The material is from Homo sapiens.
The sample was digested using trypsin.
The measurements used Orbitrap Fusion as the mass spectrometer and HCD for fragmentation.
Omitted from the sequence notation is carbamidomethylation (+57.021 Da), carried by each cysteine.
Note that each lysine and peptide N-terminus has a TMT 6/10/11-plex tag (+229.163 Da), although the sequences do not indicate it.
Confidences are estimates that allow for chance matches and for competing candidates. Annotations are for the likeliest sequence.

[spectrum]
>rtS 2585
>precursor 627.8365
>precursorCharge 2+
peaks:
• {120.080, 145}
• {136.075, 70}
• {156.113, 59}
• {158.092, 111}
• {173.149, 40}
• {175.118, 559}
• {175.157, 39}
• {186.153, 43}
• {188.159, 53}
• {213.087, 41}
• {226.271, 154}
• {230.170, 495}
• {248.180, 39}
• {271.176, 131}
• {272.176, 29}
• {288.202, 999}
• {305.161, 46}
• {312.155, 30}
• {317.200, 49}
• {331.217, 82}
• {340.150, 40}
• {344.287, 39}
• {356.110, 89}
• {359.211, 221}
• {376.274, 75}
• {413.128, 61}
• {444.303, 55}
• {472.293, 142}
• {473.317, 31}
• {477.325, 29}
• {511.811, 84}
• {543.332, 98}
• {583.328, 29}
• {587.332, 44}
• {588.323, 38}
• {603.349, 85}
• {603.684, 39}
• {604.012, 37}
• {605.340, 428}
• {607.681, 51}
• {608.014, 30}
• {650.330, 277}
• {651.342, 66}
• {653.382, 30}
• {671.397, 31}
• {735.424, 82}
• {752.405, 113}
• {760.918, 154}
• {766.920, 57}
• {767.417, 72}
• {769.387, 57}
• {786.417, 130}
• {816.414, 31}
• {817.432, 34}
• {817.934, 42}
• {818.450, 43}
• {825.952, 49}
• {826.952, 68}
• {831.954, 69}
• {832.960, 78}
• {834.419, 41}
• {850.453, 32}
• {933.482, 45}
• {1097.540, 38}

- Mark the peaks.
  y1 (175.12) | y5 (605.34) | b1 (317.20) | b4 (650.33) | b6 (834.42) | b7 (933.48) | y1-NH3 (158.09) | y2-NH3 (305.16) | y5-H2O (587.33) | b6-H2O (816.41) | F immonium (120.08) | tag ion (230.17)

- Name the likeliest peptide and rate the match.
  SFADPSVFR
Conf.: 95%

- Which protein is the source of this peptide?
  Zinc finger protein 668 (ZNF668, Q96K58), residues 176 to 184.